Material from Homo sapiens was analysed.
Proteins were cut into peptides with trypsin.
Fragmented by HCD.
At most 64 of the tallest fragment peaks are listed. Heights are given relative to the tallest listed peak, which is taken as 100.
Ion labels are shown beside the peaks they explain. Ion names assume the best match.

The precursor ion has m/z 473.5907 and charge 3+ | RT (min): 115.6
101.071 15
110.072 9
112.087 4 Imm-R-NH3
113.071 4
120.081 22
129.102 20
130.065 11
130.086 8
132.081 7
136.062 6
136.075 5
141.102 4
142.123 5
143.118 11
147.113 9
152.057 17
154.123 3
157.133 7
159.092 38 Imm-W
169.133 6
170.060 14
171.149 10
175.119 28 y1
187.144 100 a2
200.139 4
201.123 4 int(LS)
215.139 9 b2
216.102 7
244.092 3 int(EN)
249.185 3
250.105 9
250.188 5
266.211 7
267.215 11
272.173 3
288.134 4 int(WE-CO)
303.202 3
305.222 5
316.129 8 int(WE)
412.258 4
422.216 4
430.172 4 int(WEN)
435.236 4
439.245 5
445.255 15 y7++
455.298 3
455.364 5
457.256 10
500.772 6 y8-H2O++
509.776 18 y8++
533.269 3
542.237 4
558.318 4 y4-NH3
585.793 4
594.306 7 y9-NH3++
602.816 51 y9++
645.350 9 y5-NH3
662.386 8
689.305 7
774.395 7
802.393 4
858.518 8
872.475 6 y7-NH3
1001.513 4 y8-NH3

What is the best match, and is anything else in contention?
* TLWENLSMIRR (confidence 99%)

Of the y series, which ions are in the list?
y1, y7, y8 and y9.